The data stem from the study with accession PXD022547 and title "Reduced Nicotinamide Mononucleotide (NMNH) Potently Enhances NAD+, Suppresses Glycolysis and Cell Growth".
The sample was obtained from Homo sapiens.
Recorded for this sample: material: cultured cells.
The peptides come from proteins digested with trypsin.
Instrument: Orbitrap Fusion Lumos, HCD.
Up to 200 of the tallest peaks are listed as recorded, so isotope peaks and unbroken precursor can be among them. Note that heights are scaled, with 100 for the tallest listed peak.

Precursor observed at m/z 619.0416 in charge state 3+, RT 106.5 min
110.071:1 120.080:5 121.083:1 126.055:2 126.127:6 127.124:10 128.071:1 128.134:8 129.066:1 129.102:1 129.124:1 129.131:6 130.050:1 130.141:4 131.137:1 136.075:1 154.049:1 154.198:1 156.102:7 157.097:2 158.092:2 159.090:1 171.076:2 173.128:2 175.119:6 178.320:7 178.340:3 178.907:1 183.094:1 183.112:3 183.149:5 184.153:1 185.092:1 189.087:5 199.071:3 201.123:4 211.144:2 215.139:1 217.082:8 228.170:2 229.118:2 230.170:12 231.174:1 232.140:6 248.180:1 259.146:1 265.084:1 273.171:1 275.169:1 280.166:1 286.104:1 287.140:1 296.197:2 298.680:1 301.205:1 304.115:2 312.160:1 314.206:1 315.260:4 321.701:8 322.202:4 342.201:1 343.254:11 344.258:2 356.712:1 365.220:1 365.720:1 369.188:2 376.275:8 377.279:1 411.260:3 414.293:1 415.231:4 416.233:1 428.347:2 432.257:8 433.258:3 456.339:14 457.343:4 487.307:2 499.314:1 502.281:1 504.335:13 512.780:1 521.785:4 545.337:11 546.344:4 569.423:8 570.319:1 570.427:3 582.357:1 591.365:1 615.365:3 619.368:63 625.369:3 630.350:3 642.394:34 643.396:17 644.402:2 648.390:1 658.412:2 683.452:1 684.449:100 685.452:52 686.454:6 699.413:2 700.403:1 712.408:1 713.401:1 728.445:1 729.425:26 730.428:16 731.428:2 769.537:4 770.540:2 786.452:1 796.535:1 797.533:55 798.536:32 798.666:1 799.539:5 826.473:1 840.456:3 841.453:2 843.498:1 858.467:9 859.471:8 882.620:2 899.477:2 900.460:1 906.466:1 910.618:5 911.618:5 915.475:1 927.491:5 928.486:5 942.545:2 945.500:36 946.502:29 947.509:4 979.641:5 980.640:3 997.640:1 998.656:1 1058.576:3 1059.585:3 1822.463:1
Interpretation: [+229.1629]-IILDLISESPIK[+72.0211]GR - favoured
Measured neutral mass: 1854.103 Da
Identified fragments: [(684.449, "b4"), (797.533, "b5"), (685.452, "b4 iso1"), (945.500, "y8"), (642.394, "y5"), (798.536, "b5 iso1"), (946.502, "y8 iso1"), (729.425, "y6"), (643.396, "y5 iso1"), (730.428, "y6 iso1"), (456.339, "b2"), (230.170, "intact tag"), (545.337, "y4"), (343.254, "b1"), (127.124, "reporter ion"), (858.467, "y7"), (569.423, "b3"), (128.134, "reporter ion"), (432.257, "y3"), (321.701, "y5++"), (859.471, "y7 iso1"), (217.082, "SE internal"), (175.119, "y1"), (232.140, "y2"), (126.127, "reporter ion"), (686.454, "b4 iso2"), (129.131, "reporter ion"), (799.539, "b5 iso2"), (189.087, "SE-CO internal"), (979.641, "b7-H2O"), (911.618, "b6 iso1"), (927.491, "y8-H2O"), (183.149, "PI-CO internal"), (910.618, "b6"), (947.509, "y8 iso2"), (322.202, "y5++ iso1"), (130.141, "reporter ion"), (415.231, "y3-NH3"), (315.260, "a1"), (201.123, "IS internal"), (769.537, "a5"), (457.343, "b2 iso1"), (546.344, "y4 iso1"), (199.071, "SE-H2O internal"), (625.369, "y5-NH3"), (980.640, "b7-H2O iso1"), (1058.576, "y9"), (183.112, "IS-H2O internal"), (840.456, "y7-H2O"), (411.260, "PIK[+72.0211] internal"), (433.258, "y3 iso1"), (570.427, "b3 iso1"), (1059.585, "y9 iso1"), (229.118, "LD internal"), (304.115, "SES internal"), (770.540, "a5 iso1"), (157.097, "SP-CO internal"), (841.453, "y7-H2O iso1"), (731.428, "y6 iso2"), (158.092, "y1-NH3"), (344.258, "b1 iso1"), (173.128, "IS-CO internal"), (644.402, "y5 iso2"), (428.347, "a2"), (882.620, "a6"), (211.144, "PI internal"), (286.104, "SES-H2O internal"), (365.220, "y6++"), (342.201, "ILD internal"), (365.720, "y6++ iso1"), (416.233, "y3-NH3 iso1"), (185.092, "SP internal"), (184.153, "PI-CO internal iso1"), (314.206, "IK[+72.0211] internal"), (273.171, "y4++"), (231.174, "intact tag iso1"), (131.137, "reporter ion"), (129.124, "reporter ion")]